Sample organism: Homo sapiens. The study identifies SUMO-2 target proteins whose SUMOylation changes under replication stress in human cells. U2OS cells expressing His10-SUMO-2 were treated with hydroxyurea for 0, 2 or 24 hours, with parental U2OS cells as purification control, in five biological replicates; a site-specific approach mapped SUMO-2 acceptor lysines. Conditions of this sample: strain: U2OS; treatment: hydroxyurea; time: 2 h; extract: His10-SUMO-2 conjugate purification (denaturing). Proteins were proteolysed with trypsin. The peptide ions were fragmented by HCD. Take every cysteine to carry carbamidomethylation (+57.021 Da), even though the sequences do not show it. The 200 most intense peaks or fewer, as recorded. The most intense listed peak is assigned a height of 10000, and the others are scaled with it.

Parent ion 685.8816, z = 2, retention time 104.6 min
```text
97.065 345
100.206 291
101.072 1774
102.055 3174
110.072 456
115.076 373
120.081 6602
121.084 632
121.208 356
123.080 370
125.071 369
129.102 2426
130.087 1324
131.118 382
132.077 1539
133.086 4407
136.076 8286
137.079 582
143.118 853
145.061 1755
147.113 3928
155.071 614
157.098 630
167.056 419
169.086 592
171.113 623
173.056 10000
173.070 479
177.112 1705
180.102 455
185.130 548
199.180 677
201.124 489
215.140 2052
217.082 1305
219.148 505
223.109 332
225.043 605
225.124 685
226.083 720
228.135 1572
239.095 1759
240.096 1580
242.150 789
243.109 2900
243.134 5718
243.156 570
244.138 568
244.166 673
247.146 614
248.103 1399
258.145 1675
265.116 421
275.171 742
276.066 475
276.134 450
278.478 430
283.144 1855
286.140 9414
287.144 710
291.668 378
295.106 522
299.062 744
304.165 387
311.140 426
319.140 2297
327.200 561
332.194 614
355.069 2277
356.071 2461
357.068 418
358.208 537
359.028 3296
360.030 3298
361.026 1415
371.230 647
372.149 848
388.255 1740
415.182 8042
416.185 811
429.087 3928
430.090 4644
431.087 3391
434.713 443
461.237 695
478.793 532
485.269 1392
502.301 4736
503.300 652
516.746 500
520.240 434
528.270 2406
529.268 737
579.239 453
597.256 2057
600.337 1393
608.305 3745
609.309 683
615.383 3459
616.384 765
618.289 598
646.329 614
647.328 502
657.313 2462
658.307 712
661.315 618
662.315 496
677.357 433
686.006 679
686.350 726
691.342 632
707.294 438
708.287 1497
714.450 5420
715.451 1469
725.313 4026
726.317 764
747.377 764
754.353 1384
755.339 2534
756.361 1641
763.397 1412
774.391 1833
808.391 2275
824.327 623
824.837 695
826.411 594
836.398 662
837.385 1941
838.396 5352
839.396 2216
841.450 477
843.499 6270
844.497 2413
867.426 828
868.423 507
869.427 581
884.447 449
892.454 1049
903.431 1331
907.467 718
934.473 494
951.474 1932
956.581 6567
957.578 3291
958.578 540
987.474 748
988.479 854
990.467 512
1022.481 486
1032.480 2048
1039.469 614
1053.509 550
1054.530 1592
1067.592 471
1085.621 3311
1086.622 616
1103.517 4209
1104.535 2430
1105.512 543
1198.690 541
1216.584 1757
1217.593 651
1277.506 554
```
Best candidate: [Carbamyl]-ELELEVINLQK
Confidence in the match: firm
Other candidates: none found
Mods: carbamylation on the N-terminus | Calculated mass: 1369.7453 Da | Error: +2.4 ppm | Share of listed intensity explained: 36% | Cleavages seen: 10 of 10 | Neutral mass: 1369.749 Da | Order taken from the database: none
Fragment annotation:
immonium Q	101.072
immonium E	102.055
y_1-H2O	129.102
y_1-NH3	130.087
a_1	145.061
y_1	147.113
b_1	173.056
a_2	258.145
y_2	275.171
b_2	286.140
b_2 13C	287.144
int. VIN	327.200
y_3-NH3	371.230
y_3	388.255
b_3	415.182
b_3 13C	416.185
y_8++	478.793
y_4-NH3	485.269
y_4	502.301
y_4 13C	503.300
b_4	528.270
y_5	615.383
y_5 13C	616.384
b_5	657.313
y_6	714.450
y_6 13C	715.451
y_7	843.499
y_7 13C	844.497
y_8	956.581
y_8 13C	957.578
y_8 13C2	958.578
y_9	1085.621
y_9 13C	1086.622